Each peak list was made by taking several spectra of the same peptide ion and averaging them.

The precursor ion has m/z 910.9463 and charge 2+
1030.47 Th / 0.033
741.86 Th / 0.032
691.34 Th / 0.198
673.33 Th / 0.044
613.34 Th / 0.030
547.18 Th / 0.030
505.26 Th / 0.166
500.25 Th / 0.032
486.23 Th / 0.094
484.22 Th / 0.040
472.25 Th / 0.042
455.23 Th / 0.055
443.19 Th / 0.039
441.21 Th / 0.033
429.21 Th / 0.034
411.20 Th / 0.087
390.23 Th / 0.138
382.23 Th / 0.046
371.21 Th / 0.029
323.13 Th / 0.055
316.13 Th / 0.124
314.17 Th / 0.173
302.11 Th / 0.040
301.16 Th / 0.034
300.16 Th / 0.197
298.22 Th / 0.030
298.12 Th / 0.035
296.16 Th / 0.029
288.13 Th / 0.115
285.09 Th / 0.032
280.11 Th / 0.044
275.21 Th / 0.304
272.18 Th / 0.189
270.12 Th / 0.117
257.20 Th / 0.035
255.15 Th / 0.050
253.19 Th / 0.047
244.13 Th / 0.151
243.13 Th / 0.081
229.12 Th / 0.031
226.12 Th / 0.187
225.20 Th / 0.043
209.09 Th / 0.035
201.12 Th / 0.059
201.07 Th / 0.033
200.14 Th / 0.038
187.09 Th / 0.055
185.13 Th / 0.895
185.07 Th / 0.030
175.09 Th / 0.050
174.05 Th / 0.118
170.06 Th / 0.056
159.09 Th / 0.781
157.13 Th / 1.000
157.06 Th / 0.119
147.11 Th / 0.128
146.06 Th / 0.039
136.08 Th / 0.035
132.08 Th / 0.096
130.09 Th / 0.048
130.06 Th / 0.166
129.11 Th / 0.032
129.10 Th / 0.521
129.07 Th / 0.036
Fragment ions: 147.11: y1; 275.21: y2; 390.23: y3; 505.26: y4; 691.34: y5; 185.13: b2; 314.17: b3; 129.10: y1-H2O; 130.09: y1-NH3; 257.20: y2-H2O; 673.33: y5-H2O; 296.16: b3-H2O; 157.13: a2; 201.12: int. DI-CO; 229.12: int. DI; 243.13: int. LE; 244.13: int. DK; 300.16: int. LAD; 302.11: int. WD; 159.09: imm W; 301.16: int. LAD M+1
ID: ALEW[+15.9949]LADIW[+15.9949]WDDKK, more likely than not; else ALEWLADIW[+15.9949]W[+15.9949]DDKK, less likely

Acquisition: MS2 fragmentation method: HCD.